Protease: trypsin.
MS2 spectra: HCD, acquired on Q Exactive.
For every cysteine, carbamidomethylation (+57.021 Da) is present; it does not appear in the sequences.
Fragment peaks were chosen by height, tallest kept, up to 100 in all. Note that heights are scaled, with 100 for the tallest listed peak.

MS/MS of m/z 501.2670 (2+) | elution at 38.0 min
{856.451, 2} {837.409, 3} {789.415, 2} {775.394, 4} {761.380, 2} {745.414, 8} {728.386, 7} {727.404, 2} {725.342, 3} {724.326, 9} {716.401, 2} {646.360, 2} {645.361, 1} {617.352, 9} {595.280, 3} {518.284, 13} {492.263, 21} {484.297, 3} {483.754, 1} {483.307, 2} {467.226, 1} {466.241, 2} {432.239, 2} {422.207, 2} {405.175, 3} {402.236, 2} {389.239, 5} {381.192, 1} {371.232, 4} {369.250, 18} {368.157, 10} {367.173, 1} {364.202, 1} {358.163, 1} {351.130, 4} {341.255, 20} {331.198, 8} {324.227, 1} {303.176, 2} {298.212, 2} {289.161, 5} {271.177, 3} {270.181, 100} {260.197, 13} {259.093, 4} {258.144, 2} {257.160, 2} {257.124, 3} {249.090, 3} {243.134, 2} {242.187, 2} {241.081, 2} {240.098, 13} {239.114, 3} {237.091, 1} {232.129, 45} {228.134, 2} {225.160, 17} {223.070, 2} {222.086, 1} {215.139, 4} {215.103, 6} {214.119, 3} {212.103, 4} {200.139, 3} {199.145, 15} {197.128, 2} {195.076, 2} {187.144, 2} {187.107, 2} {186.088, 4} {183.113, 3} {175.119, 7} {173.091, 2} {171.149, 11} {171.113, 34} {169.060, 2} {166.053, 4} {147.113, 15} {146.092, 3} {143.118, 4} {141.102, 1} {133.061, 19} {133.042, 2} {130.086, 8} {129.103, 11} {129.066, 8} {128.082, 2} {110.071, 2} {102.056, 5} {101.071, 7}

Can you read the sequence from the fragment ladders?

The 2+ precursor at m/z 501.2670 corresponds to a neutral mass of 1000.519 Da.

y ions: C-terminus first, starting mass water plus a proton (19.018):
y1 147.113: +128.095 = K
y2 260.197: +113.084 = L/I
y3 389.239: +129.042 = E
y4 518.284: +129.045 = E
y5 617.352: +99.068 = V
y6 745.414: +128.062 = Q
Taking the last y ion from MH+ leaves 256.11 = possibly Q + Q

Together the steps give [256.11]QVEELK, with each open stretch written as its mass. Any L could be I.

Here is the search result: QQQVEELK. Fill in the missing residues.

256.11: QQ, 256.117 by calculation
Its calculated mass is 1000.519 Da, and the precursor gives 1000.519.

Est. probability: 99%
Peak labels: y1 147.113 | y2 260.197 | y3 389.239 | y4 518.284 | y5 617.352 | y6 745.414 | b2 257.124 | y1-H2O 129.103 | y1-NH3 130.086 | y2-H2O 242.187 | y3-H2O 371.232 | y6-H2O 727.404 | y6-NH3 728.386 | y6-H2O++ 364.202 | y7-NH3 856.451 | b2-H2O 239.114 | b2-NH3 240.098 | b3-H2O 367.173 | b3-NH3 368.157 | b4-H2O 466.241 | b4-NH3 467.226 | b5-H2O 595.280 | b6-H2O 724.326 | b7-H2O 837.409 | a1 101.071 | precursor-H2O++ 492.263 | int VEE 358.163 | imm(E) 102.056